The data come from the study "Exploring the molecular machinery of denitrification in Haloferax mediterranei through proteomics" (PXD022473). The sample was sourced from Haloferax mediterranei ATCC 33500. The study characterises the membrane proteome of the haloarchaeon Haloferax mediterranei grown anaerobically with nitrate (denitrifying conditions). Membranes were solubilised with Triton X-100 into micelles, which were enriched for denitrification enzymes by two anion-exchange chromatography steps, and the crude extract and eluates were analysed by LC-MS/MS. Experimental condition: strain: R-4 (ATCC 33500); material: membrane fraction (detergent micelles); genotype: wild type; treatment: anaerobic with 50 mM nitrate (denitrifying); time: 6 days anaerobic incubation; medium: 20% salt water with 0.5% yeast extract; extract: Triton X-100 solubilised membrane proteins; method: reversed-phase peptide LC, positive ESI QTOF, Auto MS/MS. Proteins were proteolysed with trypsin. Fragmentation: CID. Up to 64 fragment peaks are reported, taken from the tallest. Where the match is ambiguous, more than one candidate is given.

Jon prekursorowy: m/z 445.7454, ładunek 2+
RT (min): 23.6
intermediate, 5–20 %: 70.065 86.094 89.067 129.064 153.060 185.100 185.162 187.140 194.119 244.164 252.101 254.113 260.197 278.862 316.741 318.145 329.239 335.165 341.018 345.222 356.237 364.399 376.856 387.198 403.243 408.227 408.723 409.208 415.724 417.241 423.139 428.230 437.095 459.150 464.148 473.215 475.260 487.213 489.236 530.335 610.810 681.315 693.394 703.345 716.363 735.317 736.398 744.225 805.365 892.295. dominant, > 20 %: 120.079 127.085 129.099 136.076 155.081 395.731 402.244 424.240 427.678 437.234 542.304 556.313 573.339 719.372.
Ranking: {"GPYK[Carbamyl]GGIR": 0.65, "GPYK[Carbamyl]GGLR": 0.20, "another sequence or form": 0.15}
Neutral mass: 889.476 Da
Matched peaks, taking the likeliest candidate: {"70.065": "Imm-P", "86.094": "Imm-L/I", "127.085": "a2", "136.076": "Imm-Y", "155.081": "b2", "318.145": "b3", "345.222": "y3", "402.244": "y4", "408.723": "y7-17^2", "417.241": "y7^2", "437.234": "p-17^2", "489.236": "b4", "556.313": "y5-17", "573.339": "y5", "716.363": "b7", "719.372": "y6-17", "736.398": "y6"}